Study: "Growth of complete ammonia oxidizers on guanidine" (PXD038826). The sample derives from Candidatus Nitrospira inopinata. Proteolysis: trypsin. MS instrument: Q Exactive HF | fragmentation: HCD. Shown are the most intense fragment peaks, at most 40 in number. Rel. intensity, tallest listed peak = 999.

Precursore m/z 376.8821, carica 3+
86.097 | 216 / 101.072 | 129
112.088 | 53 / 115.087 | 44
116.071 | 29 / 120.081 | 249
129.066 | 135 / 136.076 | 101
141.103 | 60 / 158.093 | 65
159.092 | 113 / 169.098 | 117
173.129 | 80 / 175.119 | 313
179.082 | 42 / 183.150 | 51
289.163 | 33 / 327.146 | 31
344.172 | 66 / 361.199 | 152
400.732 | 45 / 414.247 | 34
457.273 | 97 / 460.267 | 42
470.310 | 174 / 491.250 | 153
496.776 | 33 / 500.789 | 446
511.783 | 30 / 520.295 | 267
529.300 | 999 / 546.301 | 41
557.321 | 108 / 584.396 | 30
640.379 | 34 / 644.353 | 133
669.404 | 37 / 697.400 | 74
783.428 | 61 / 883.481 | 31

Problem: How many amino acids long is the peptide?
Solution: The peptide is 10 residues long.

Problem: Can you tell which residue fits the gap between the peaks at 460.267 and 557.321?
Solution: Taking the difference yields 97.054, in agreement with proline (P), residue mass 97.053.

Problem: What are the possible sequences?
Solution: AGSLRSPVWR - 99%

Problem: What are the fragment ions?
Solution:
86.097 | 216 imm(L/I) / 101.072 | 129 a2
112.088 | 53 imm(R-NH3) / 115.087 | 44 unassigned
116.071 | 29 unassigned / 120.081 | 249 unassigned
129.066 | 135 b2 / 136.076 | 101 unassigned
141.103 | 60 unassigned / 158.093 | 65 y1-NH3
159.092 | 113 imm(W) / 169.098 | 117 unassigned
173.129 | 80 unassigned / 175.119 | 313 y1
179.082 | 42 unassigned / 183.150 | 51 unassigned
289.163 | 33 unassigned / 327.146 | 31 unassigned
344.172 | 66 y2-NH3 / 361.199 | 152 y2
400.732 | 45 y6²⁺ / 414.247 | 34 internal-GSLR
457.273 | 97 y7²⁺ / 460.267 | 42 y3
470.310 | 174 unassigned / 491.250 | 153 unassigned
496.776 | 33 unassigned / 500.789 | 446 y8²⁺
511.783 | 30 unassigned / 520.295 | 267 y9-H2O²⁺
529.300 | 999 y9²⁺ / 546.301 | 41 unassigned
557.321 | 108 y4 / 584.396 | 30 unassigned
640.379 | 34 unassigned / 644.353 | 133 y5
669.404 | 37 unassigned / 697.400 | 74 unassigned
783.428 | 61 y6-NH3 / 883.481 | 31 unassigned

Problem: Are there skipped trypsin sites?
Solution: 1, located after R5.